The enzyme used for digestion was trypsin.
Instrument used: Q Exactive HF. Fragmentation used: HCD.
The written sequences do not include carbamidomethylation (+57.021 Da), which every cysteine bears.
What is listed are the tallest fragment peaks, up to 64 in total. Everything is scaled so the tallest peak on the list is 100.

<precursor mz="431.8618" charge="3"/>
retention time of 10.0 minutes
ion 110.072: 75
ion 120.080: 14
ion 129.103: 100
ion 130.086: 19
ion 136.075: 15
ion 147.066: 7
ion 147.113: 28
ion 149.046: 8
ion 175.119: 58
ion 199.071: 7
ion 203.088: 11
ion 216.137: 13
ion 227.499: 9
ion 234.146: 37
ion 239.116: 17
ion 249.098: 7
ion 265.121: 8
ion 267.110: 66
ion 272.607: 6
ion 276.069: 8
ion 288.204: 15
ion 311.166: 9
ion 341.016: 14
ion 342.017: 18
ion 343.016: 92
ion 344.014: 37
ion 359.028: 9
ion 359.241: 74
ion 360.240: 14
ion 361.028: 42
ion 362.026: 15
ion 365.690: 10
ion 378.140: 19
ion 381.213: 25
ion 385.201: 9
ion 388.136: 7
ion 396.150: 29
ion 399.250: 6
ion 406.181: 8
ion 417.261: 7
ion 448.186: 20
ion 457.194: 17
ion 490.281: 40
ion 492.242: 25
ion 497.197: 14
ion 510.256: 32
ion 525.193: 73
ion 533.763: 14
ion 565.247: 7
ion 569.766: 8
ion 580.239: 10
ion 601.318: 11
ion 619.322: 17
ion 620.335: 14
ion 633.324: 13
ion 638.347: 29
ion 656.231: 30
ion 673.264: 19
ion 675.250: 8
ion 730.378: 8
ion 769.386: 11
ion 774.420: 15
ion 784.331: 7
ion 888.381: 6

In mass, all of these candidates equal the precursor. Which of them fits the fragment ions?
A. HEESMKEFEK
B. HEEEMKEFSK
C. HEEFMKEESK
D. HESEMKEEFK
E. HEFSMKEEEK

The answer is B. b and y ions with a match: 3 for A, 13 for B, 5 for C, 2 for D and 2 for E.

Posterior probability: 99%
What each peak is:
m/z 110.072: Imm-H
m/z 120.080: Imm-F
m/z 129.103: y1-H2O
m/z 130.086: y1-NH3
m/z 147.113: y1
m/z 216.137: y2-H2O
m/z 234.146: y2
m/z 239.116: a2
m/z 249.098: b2-H2O
m/z 267.110: b2
m/z 311.166: y5-NH3++
m/z 378.140: b3-H2O
m/z 381.213: y3
m/z 385.201: y6++
m/z 388.136: EEE internal
m/z 396.150: b3
m/z 448.186: b7-H2O++
m/z 457.194: b7++
m/z 492.242: y4-H2O
m/z 497.197: a4
m/z 510.256: y4
m/z 525.193: b4
m/z 569.766: y9-H2O++
m/z 620.335: y5-H2O
m/z 638.347: y5
m/z 656.231: b5
m/z 769.386: y6
m/z 784.331: b6